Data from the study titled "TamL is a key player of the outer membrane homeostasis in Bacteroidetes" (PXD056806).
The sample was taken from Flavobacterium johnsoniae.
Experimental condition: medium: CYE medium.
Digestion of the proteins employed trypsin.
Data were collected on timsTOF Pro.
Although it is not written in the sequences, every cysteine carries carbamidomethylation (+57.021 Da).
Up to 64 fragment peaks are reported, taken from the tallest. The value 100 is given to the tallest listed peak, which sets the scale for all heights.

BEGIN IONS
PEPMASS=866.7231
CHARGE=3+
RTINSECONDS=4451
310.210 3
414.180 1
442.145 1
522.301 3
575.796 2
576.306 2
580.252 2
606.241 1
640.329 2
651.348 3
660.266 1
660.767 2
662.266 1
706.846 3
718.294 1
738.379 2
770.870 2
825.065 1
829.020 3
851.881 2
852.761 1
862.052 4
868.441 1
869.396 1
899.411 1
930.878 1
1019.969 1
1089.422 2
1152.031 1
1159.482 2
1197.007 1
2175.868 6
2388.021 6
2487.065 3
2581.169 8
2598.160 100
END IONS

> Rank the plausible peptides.
LPVIWEHFQECTCCSESFIR, probability 0.99

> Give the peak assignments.
precursor 2598.16; y16 2175.87; y18 2388.02; b3 310.21; y4 522.30; y5 651.35; y6 738.38; b10^2+ 640.33; y9^2+ 580.25; b12^2+ 770.87; y9 1159.48; b9^2+ 575.80; y10^2+ 13C 660.77; y14^2+ 930.88; y10^2+ 660.27

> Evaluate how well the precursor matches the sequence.
Using the theoretical m/z of 866.7240, one obtains an error of -1.0 ppm.